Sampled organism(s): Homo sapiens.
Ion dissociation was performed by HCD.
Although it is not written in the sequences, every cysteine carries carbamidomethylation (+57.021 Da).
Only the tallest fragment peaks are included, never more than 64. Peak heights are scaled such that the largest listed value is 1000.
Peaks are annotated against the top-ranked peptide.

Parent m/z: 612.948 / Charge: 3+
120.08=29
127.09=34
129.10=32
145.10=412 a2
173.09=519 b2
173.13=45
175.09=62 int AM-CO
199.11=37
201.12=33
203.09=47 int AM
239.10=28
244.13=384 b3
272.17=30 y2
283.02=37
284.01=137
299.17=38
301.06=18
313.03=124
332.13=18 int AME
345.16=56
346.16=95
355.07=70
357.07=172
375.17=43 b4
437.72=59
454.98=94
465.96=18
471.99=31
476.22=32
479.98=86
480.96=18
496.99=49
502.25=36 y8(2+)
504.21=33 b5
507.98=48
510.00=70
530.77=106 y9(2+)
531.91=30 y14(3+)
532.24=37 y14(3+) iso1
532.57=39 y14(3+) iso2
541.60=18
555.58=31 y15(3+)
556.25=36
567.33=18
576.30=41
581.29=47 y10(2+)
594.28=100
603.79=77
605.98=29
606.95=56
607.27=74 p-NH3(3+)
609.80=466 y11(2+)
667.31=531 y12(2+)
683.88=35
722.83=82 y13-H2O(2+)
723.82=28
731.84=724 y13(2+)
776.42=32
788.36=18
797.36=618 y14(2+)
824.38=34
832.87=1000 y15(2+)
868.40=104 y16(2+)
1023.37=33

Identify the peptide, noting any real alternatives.
TAAMEN(+0.98)GTGPYGEERPR
Conf.: almost certain, 99%